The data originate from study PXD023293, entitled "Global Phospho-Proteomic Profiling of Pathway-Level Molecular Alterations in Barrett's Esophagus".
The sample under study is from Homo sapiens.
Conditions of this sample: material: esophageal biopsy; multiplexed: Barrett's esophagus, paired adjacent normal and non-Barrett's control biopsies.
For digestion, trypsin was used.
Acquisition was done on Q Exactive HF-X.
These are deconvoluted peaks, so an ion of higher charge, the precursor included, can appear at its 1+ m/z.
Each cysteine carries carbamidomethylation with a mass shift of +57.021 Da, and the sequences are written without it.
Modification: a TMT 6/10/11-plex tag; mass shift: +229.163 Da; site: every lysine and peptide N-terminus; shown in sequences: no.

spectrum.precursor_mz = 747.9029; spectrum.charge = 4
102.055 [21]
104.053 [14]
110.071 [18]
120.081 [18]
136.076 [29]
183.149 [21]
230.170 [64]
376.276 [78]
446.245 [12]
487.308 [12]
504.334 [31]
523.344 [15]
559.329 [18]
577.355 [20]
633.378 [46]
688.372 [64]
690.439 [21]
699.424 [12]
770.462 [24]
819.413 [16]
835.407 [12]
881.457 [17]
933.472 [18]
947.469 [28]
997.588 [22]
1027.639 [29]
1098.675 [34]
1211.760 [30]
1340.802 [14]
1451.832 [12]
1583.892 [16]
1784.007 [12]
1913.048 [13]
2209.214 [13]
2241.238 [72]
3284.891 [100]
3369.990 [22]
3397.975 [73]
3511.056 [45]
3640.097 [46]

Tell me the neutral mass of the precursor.
Take the m/z, subtract 1.00728, multiply what remains by 4, and you get 2987.582 Da.

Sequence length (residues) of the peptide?
It has 19 residues.

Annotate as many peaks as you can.
376.28,y1 +K
1027.64,y4 +YMK
1098.68,y5 +A
1211.76,y6 +L
1340.80,y7 +E
1583.89,y9 +NE
1784.01,y11 +SL
1913.05,y12 +E
446.25,b2 +TD
559.33,b3 +L
688.37,b4 +E
835.41,b5 +M(+15.99)
1451.83,y8-H2O
102.06,immonium E
104.05,immonium M
136.08,immonium Y
230.17,whole tag

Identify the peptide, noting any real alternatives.
TDLEM(+15.99)QIESLNEELAYMKK
ID confidence: 99%

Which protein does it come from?
Keratin, type I cytoskeletal 12 (KRT12, Q99456), residues 247 to 265 (shared; other genes: 1).

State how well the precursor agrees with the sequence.
Taking 747.9024 as the calculated m/z, the error equals +0.7 ppm.